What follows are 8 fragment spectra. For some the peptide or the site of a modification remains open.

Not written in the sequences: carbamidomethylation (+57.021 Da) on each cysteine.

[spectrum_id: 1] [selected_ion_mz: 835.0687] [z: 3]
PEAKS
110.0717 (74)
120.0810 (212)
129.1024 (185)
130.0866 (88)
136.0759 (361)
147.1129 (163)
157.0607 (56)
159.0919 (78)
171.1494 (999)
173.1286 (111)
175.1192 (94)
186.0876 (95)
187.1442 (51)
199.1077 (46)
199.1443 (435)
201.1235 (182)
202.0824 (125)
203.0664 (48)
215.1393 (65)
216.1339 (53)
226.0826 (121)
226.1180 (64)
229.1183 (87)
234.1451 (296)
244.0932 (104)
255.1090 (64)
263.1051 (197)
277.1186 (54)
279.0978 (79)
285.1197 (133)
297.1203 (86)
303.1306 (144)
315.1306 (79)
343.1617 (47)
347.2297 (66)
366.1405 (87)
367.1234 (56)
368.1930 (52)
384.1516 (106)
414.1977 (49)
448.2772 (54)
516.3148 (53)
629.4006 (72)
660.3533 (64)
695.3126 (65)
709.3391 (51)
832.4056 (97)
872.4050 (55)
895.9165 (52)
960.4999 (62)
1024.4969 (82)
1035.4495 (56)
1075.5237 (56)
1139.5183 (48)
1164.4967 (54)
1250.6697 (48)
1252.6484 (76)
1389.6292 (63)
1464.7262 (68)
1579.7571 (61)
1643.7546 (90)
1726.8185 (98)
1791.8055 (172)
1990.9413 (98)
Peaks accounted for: 147.1129 is y1 +K, 1024.4969 is y9, 1139.5183 is y10 +D, 1643.7546 is y14, 895.9165 is y15 2+ +F, 1990.9413 is y17 +SI, 199.1443 is b2 +VV, 129.1024 is y1-H2O, 130.0866 is y1-NH3, 201.1235 is y2-NH3, 171.1494 is a2, 297.1203 is int. ENA-H2O, 315.1306 is int. ENA, 343.1617 is int. VEN, 414.1977 is int. VENA, 120.0810 is F immonium
Top hit: VVENASIFDFELDKGDM(+31.99)ETIAK (confidence 35%)

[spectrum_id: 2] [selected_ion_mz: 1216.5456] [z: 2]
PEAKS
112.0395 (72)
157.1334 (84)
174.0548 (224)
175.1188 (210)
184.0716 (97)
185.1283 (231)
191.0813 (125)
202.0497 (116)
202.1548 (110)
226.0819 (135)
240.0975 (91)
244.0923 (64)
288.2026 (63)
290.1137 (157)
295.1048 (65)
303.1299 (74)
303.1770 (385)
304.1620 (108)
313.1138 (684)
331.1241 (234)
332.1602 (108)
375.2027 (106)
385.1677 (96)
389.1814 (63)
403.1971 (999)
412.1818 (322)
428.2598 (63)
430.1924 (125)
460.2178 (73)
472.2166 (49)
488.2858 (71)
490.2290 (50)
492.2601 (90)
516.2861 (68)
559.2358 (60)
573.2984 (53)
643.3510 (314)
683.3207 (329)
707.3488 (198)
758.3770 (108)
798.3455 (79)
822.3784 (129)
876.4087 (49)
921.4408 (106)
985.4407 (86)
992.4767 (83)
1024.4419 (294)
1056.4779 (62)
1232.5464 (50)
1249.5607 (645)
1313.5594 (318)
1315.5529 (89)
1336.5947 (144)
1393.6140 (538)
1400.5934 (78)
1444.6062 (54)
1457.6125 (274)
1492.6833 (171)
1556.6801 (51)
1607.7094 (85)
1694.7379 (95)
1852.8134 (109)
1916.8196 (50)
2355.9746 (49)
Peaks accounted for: 175.1188 is y1 +R, 288.2026 is y2 +L, 492.2601 is y4 +GM(+15.99), 707.3488 is y6 +NT, 822.3784 is y7 +D, 985.4407 is y8 +Y, 1056.4779 is y9 +A, 1313.5594 is y11 +PC, 1400.5934 is y12 +S, 1457.6125 is y13 +G, 1556.6801 is y14 +V, 1916.8196 is y18, 185.1283 is b2 +LA, 403.1971 is b3 +W(+31.99), 516.2861 is b4 +L, 573.2984 is b5 +G, 876.4087 is b8 +TSD, 428.2598 is y4-CH4SO, 643.3510 is y6-CH4SO, 758.3770 is y7-CH4SO, 921.4408 is y8-CH4SO, 992.4767 is y9-CH4SO, 1249.5607 is y11-CH4SO, 1336.5947 is y12-CH4SO, 1393.6140 is y13-CH4SO, 1492.6833 is y14-CH4SO, 1607.7094 is y15-CH4SO, 1694.7379 is y16-CH4SO, 1852.8134 is y18-CH4SO, 157.1334 is a2, 375.2027 is a3, 488.2858 is a4, 313.1138 is int. DNT-H2O, 331.1241 is int. DNT, 389.1814 is int. W(+31.99)LG, 460.2178 is int. AW(+31.99)LG, 490.2290 is int. W(+31.99)LGT
Top hit: LAW(+31.99)LGTSDVGSPCAYDNTGM(+15.99)LR (confidence 90%)

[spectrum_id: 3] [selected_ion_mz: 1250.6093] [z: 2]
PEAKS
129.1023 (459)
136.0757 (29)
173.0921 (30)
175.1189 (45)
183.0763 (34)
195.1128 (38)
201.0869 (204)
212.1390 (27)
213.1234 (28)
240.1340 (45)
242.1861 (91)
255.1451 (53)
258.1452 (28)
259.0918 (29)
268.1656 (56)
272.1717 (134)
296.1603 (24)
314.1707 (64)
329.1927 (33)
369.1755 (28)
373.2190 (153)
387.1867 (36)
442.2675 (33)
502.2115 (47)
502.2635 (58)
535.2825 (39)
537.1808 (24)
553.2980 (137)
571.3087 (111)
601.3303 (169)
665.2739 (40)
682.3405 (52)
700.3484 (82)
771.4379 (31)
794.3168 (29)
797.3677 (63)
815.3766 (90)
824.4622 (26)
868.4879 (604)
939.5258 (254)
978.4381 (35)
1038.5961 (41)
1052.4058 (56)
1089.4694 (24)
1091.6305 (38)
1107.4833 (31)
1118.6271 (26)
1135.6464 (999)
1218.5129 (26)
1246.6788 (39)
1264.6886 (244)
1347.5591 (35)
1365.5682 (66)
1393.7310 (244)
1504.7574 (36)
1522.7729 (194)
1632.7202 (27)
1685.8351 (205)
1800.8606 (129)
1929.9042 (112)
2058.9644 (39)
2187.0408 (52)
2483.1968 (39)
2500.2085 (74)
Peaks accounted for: none made
Top hit: unassigned

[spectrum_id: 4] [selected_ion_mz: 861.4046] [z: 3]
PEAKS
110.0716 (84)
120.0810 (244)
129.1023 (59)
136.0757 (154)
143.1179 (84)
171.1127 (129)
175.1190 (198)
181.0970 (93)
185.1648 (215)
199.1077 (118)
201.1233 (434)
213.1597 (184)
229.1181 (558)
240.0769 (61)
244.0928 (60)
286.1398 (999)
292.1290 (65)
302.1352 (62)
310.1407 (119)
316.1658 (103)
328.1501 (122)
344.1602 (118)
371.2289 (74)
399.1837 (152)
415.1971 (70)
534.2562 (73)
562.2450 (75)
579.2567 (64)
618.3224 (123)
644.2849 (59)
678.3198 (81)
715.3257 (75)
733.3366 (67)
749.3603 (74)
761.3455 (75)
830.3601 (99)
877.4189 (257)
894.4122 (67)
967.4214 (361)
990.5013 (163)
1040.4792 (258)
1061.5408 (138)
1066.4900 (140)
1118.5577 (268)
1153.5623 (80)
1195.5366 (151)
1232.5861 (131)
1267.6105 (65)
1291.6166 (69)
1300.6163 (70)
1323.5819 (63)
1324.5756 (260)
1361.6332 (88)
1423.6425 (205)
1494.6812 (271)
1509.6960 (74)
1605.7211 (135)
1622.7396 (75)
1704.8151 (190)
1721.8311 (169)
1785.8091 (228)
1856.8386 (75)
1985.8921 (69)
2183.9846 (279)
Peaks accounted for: 175.1190 is y1 +R, 618.3224 is y6, 830.3601 is y8 +D(-18.01)D, 967.4214 is y9 +H, 1066.4900 is y10 +V, 1195.5366 is y11 +E, 1324.5756 is y12 +E, 1423.6425 is y13 +V, 1494.6812 is y14 +A, 1622.7396 is y15 +Q, 1785.8091 is y16 +Y, 1856.8386 is y17 +A, 1985.8921 is y18 +E, 2183.9846 is y20 +PT, 229.1181 is b2 +DL, 286.1398 is b3 +G, 1605.7211 is y15-NH3, 201.1233 is a2, 143.1179 is int. LG-CO, 171.1127 is int. LG, 181.0970 is int. PT-H2O, 199.1077 is int. PT, 292.1290 is int. YQ, 302.1352 is int. TEA, 310.1407 is int. PTE-H2O, 328.1501 is int. PTE, 110.0716 is H immonium, 136.0757 is Y immonium
Top hit: DLGLPTEAYQAVEEVHD(-18.01)DGSPTTR (confidence 50%); DLGLPTEAYQAVEEVHDD(-18.01)GSPTTR (confidence 40%)

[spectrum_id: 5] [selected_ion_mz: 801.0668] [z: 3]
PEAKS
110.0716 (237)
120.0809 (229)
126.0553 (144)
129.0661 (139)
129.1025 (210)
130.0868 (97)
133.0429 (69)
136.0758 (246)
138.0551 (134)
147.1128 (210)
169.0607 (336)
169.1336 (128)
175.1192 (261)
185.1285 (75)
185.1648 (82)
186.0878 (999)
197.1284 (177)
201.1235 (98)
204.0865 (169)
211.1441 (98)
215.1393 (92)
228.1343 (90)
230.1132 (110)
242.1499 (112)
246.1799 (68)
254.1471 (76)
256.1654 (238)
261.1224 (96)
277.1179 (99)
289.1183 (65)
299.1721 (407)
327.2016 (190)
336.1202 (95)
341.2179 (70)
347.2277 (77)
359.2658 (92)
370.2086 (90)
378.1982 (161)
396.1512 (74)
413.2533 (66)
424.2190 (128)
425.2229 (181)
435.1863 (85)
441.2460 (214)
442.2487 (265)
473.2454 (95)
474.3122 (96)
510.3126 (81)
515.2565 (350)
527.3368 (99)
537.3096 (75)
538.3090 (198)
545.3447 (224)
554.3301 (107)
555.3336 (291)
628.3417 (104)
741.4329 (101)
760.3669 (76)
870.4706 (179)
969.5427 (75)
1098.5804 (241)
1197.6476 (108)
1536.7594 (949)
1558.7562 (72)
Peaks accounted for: 147.1128 is y1 +K, 378.1982 is y4 +SGS, 515.2565 is y5 +H, 628.3417 is y6 +I, 741.4329 is y7 +L, 870.4706 is y8 +E, 969.5427 is y9 +V, 1098.5804 is y10 +E, 1197.6476 is y11 +V, 1558.7562 is y14 +SNC, 186.0878 is b2 +GQ, 299.1721 is b3 +I, 129.1025 is y1-H2O, 130.0868 is y1-NH3, 169.0607 is b2-NH3, 370.2086 is int. QIQ, 110.0716 is H immonium, 133.0429 is C(cam) immonium
Top hit: GQIQGSSALSNCVEVELIHSGSK as its M+1 isotope (confidence 99%)

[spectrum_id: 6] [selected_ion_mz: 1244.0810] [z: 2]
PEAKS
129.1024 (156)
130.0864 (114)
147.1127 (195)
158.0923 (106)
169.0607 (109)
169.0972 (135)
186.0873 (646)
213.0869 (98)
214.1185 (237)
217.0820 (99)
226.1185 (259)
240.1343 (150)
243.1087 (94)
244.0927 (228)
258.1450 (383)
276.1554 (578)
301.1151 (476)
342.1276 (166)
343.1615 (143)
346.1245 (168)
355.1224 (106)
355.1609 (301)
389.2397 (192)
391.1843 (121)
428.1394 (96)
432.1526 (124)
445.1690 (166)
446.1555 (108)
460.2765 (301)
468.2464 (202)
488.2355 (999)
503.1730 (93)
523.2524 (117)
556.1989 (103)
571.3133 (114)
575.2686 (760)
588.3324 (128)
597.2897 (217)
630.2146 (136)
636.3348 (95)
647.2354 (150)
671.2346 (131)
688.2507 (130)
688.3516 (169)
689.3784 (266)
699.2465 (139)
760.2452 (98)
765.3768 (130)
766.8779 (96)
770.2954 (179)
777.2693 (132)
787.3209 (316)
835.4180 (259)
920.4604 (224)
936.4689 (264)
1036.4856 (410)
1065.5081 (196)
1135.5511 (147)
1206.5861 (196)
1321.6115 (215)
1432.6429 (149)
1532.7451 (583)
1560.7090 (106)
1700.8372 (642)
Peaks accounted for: 147.1127 is y1 +K, 276.1554 is y2 +E, 391.1843 is y3 +D, 488.2355 is y4 +P, 575.2686 is y5 +S, 688.3516 is y6 +L, 835.4180 is y7 +F, 936.4689 is y8 +T, 1065.5081 is y9 +E, 1532.7451 is y13, 766.8779 is y13 2+, 1700.8372 is y15 +PA, 214.1185 is b2 +VN, 343.1615 is b3 +E, 787.3209 is b8, 129.1024 is y1-H2O, 130.0864 is y1-NH3, 258.1450 is y2-H2O, 770.2954 is b8-NH3, 158.0923 is int. NA-CO, 169.0972 is int. AP, 186.0873 is int. NA, 213.0869 is int. PD, 217.0820 is int. ES, 226.1185 is int. PQ, 240.1343 is int. APA, 243.1087 is int. GNA, 244.0927 is int. NE, 342.1276 is int. PDE, 355.1609 is int. PQE, 468.2464 is int. PQEL, 523.2524 is int. PAPQE, 597.2897 is int. PQELE, 636.3348 is int. PAPQEL
Top hit: VNESN(+0.98)GNAPAPQELETFLSPDEK (confidence 90%)

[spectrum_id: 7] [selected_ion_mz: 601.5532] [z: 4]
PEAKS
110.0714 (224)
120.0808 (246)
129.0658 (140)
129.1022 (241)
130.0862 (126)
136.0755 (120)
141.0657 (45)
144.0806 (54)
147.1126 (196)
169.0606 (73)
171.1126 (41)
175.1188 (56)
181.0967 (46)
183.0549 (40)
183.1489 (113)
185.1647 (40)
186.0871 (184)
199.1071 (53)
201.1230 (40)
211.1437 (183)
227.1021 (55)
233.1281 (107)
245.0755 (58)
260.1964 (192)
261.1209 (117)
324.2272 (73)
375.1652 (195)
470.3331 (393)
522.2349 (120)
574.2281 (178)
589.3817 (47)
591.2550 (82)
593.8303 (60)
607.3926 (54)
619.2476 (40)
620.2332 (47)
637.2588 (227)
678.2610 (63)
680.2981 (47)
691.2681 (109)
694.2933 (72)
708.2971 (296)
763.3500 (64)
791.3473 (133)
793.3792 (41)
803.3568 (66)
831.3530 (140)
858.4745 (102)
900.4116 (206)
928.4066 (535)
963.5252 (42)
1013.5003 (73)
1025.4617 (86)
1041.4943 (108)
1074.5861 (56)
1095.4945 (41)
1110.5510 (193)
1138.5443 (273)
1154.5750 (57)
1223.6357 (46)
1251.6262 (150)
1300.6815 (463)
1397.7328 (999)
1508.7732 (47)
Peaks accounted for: 147.1126 is y1 +K, 260.1964 is y2 +L, 470.3331 is y4 +PL, 607.3926 is y5 +H, 1074.5861 is y9, 1300.6815 is y11 +PE, 1397.7328 is y12 +P, 261.1209 is b2 +PY, 375.1652 is b3 +N, 522.2349 is b4 +F, 637.2588 is b5 +D, 708.2971 is b6 +A, 129.1022 is y1-H2O, 130.0862 is y1-NH3, 1508.7732 is y13-NH3, 619.2476 is b5-H2O, 620.2332 is b5-NH3, 691.2681 is b6-NH3, 233.1281 is a2, 680.2981 is a6, 171.1126 is int. LG, 183.1489 is int. PL-CO, 186.0871 is int. GQ, 199.1071 is int. PE-CO, 211.1437 is int. PL, 227.1021 is int. PE, 324.2272 is int. PLL, 678.2610 is int. PPECGH, 694.2933 is int. PECGHL, 110.0714 is H immonium, 120.0808 is F immonium, 136.0755 is Y immonium
Top hit: PYNFDALGQPPECGHLHPLLK (confidence 99%)

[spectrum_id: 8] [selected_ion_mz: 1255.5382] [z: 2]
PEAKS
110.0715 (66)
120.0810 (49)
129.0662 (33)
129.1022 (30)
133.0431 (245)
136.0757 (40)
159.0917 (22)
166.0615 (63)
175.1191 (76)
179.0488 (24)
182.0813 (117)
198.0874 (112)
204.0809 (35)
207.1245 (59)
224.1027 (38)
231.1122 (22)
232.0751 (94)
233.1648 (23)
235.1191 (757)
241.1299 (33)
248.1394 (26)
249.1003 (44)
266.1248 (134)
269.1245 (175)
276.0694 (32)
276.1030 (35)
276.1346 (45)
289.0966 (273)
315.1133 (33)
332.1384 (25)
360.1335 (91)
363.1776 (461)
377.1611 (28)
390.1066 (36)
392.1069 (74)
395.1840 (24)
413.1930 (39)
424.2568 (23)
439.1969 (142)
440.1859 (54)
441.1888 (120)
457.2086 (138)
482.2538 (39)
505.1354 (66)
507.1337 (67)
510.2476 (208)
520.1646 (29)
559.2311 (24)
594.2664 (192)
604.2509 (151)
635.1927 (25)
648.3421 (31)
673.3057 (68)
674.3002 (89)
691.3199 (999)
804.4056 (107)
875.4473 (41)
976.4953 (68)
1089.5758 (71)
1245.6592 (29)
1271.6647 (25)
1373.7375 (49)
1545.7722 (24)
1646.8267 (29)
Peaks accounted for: 182.0813 is y1 +Y, 457.2086 is y3 +QF, 594.2664 is y4 +H, 691.3199 is y5 +P, 804.4056 is y6 +I, 875.4473 is y7 +A, 976.4953 is y8 +T, 1089.5758 is y9 +L, 1245.6592 is y11 +GV, 1545.7722 is y15, 1646.8267 is y16 +T, 129.0662 is b2 +GA, 289.0966 is b3 +C, 360.1335 is b4 +A, 520.1646 is b5 +C, 635.1927 is b6 +D, 439.1969 is y3-H2O, 440.1859 is y3-NH3, 674.3002 is y5-NH3, 332.1384 is a4, 204.0809 is int. AC-CO, 207.1245 is int. PH-CO, 232.0751 is int. AC, 235.1191 is int. PH, 248.1394 is int. QF-CO, 266.1248 is int. HQ, 276.1346 is int. QF, 363.1776 is int. PHQ, 390.1066 is int. CDN, 392.1069 is int. CAC, 413.1930 is int. HQF, 505.1354 is int. CDND, 507.1337 is int. CACD, 510.2476 is int. PHQF, 110.0715 is H immonium, 120.0810 is F immonium, 133.0431 is C(cam) immonium, 136.0757 is Y immonium
Top hit: GACACDNDTGDGAGVLTAIPHQFY (confidence 99%)

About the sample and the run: Organisms in this study: Spodoptera frugiperda and Trichoplusia ni. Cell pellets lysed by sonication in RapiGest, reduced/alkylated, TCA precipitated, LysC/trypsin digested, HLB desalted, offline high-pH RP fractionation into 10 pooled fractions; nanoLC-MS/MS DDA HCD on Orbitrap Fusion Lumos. The digest was prepared with trypsin. Note that fragments of known charge are reported as if singly charged.